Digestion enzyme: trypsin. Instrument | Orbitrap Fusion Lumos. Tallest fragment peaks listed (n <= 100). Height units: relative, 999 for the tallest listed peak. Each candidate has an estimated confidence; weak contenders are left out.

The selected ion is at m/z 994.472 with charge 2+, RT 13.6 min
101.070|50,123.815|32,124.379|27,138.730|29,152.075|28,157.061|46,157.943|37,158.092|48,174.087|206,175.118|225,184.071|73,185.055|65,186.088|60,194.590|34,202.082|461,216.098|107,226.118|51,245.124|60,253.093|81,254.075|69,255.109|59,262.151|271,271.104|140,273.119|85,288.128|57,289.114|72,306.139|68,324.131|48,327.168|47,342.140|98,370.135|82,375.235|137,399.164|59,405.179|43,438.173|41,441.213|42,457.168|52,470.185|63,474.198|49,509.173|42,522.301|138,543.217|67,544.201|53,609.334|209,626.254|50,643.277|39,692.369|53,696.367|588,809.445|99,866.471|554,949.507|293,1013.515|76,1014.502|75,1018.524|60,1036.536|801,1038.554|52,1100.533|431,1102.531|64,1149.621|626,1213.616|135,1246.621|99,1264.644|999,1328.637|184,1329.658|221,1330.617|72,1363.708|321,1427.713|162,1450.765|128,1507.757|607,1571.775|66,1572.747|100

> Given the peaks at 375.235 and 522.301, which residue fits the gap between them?
A difference of 147.066 is observed; it matches phenylalanine (F), residue mass 147.068.

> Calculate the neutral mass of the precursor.
The neutral mass is 1986.929 Da, from (m/z − 1.00728) × 2.

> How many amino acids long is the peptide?
19 residues in total.

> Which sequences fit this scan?
NSSQGSVDLSM[Oxidation]GLSSFISR
P(correct): 0.99

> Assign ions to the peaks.
* 1264.644 = y12-CH4SO
* 1036.536 = y10-CH4SO
* 1149.621 = y11-CH4SO
* 696.367 = y6
* 866.471 = y8
* 202.082 = b2
* 1100.533 = y10
* 949.507 = y9-CH4SO
* 262.151 = y2
* 175.118 = y1
* 609.334 = y5
* 174.087 = a2
* 1328.637 = y12
* 1427.713 = y13
* 271.104 = b3-H2O
* 522.301 = y4
* 375.235 = y3
* 1213.616 = y11
* 216.098 = SQ internal
* 809.445 = y7
* 273.119 = SQG internal
* 1013.515 = y9
* 184.071 = b2-H2O
* 289.114 = b3
* 543.217 = b6-H2O
* 1571.775 = y15
* 185.055 = b2-NH3
* 186.088 = QG internal
* 245.124 = y2-NH3
* 399.164 = b4-H2O
* 255.109 = SQG-H2O internal
* 544.201 = b6-NH3
* 457.168 = b5-NH3
* 101.070 = Q immonium
* 474.198 = b5
* 158.092 = y1-NH3
* 405.179 = LSM[Oxidation]G internal
* 643.277 = b7-NH3

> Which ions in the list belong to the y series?
y1, y2, y3, y4, y5, y6, y7, y8, y9, y10, y11, y12, y13 and y15.

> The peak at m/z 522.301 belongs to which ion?
You are looking at y4 at m/z 522.301, which corresponds to the last 4 residues (FISR), charge 1+.

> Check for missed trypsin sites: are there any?
Count: 0.

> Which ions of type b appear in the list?
b2, b3 and b5.